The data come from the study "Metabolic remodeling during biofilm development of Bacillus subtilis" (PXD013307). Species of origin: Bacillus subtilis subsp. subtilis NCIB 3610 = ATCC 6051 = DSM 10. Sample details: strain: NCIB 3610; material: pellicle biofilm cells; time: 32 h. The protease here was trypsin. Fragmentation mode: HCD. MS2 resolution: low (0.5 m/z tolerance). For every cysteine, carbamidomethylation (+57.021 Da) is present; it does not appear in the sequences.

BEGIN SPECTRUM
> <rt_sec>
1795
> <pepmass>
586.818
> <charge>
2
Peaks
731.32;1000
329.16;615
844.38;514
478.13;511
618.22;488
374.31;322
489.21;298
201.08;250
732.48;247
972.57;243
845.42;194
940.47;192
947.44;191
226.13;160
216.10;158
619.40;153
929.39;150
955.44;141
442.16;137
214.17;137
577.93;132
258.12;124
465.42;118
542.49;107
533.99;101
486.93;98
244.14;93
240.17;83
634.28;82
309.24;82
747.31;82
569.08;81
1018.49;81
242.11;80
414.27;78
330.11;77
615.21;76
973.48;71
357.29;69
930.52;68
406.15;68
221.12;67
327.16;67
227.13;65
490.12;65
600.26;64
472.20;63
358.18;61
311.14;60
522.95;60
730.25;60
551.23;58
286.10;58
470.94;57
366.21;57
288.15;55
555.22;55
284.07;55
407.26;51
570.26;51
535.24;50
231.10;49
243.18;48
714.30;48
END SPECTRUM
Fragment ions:
  374.31 y3
  489.21 y4
  618.22 y5
  731.32 y6
  366.21 y6++
  844.38 y7
  972.57 y8
  486.93 y8++
  551.23 y9++
  201.08 b2
  329.16 b3
  442.16 b4
  555.22 b5
  286.10 y2-NH3
  472.20 y4-NH3
  600.26 y5-H2O
  714.30 y6-NH3
  955.44 y8-NH3
  311.14 b3-H2O
  577.93 prec-H2O++
  490.12 y4 isotope
  619.40 y5 isotope
  732.48 y6 isotope
  845.42 y7 isotope
  973.48 y8 isotope
Suggested sequence: AEQILEDAKR (99%)
PTMs: none; Monoisotopic mass: 1171.6197 Da; Intensity explained: 59%; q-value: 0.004; Species: Bacillus subtilis; Peptide ends: one end was not made by the enzyme; Residues whose order the peaks leave open: A8-R10